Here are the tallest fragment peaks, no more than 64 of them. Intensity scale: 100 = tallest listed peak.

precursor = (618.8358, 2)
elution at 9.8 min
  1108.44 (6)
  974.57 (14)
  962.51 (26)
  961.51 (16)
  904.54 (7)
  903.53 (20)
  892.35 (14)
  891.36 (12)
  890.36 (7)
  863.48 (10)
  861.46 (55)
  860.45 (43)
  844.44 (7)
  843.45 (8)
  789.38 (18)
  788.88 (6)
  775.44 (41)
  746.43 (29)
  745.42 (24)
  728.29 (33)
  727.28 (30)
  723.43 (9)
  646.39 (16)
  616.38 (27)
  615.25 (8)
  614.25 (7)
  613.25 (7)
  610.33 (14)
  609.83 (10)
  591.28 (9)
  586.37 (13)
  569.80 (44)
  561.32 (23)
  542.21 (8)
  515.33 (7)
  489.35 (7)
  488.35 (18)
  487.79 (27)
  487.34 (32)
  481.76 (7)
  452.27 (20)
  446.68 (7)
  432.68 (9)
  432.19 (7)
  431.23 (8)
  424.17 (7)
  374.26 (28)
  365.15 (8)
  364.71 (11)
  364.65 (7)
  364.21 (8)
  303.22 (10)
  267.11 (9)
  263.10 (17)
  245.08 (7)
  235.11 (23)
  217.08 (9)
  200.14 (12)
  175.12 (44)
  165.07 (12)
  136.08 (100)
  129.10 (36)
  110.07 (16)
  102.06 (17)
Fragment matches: 175.12 = y1 +R, 303.22 = y2 +K, 646.39 = y5 +ETL, 775.44 = y6 +E, 903.53 = y7 +K, 452.27 = y7++, 974.57 = y8 +A, 487.79 = y8++, 561.32 = y9++ +F, 263.10 = b2 +DF, 591.28 = b5 +AKE, 235.11 = a2, 609.83 = parent-H2O++, 610.33 = parent-NH3++, 102.06 = imm E
First choice: DFAKEETLKR
Confidence: 99%
Modifications: none; Calculated monoisotopic mass: 1235.6510 Da; Mass error: +4.9 ppm; Matched intensity: 27%; Backbone bonds with an ion: 7 of 9; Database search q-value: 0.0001; Observed mass: 1235.657 Da; Order taken from the database: E6-L8
Likely also present: M(+15.99)QHEANYTDEELAKR (3+, m/z 617.62): 374.26 = y3, 487.34 = y4, 542.21 = b4, 616.38 = y5, 727.28 = b6, 745.42 = y6, 860.45 = y7, 890.36 = b7, 961.51 = y8

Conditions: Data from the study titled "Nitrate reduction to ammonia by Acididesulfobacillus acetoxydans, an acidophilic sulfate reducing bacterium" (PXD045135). organism=Acididesulfobacillus acetoxydans. Sample conditions: strain: DSM 29876; material: cells; medium: anoxic basal medium with glycerol and yeast extract; time: mid-exponential phase; treatment: sulfate as electron acceptor (20 mM sulfate). The enzyme used for digestion was trypsin. Instrument: Orbitrap Exploris 480, HCD.